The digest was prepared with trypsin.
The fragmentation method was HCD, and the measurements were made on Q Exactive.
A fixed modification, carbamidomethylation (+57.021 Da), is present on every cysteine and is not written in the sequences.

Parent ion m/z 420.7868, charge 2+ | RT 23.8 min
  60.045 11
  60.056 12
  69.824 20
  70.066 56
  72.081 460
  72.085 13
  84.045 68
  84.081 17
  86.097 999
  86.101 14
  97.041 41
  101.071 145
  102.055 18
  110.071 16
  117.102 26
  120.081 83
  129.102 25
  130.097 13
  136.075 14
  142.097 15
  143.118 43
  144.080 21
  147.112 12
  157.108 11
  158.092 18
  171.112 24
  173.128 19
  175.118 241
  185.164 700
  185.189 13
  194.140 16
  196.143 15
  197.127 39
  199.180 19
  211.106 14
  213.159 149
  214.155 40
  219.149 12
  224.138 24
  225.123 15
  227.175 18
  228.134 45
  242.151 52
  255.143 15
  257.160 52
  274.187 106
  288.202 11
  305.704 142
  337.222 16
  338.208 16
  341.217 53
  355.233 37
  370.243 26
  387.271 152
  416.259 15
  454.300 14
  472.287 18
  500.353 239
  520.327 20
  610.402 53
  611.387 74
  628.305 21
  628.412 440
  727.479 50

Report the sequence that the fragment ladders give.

Precursor m/z 420.7868 at 2+ works out to 839.559 Da neutral mass.

y ions read from the C-terminal end; the starting point is water plus a proton (19.018):
y1 175.118: +156.100 = R
y2 274.187: +99.069 = V
y3 387.271: +113.084 = L/I
y4 500.353: +113.082 = L/I
y5 628.412: +128.059 = Q
y6 727.479: +99.067 = V
Mass difference, last y ion to MH+: 113.09 = L/I

b series, read from the N-terminus, starting from a proton (1.007):
b2 213.159: +212.152 = a gap that could be L/I + V
b3 341.217: +128.058 = Q
b4 454.300: +113.083 = L/I
From the last b ion up to MH+ less water: 368.26 = a gap of unknown composition

The match is LVQLLVR (calculated mass 839.559 Da). Telling L from I takes more than these masses.

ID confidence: secure, 99%
Peak assignments:
mz,ion
72.081,imm. V
84.045,imm. Q-NH3
86.097,imm. L/I
101.071,imm. Q
157.108,y1-H2O+
158.092,y1-NH3+
175.118,y1+
185.164,a2+
199.180,int(LL-CO)
213.159,b2+
214.155,int(QL-CO)
227.175,int(LL)
228.134,int(VQ)
242.151,int(QL)
257.160,y2-NH3+
274.187,y2+
341.217,b3+
355.233,int(QLL)
370.243,y3-NH3+
387.271,y3+
454.300,b4+
500.353,y4+
611.387,y5-NH3+
628.412,y5+
727.479,y6+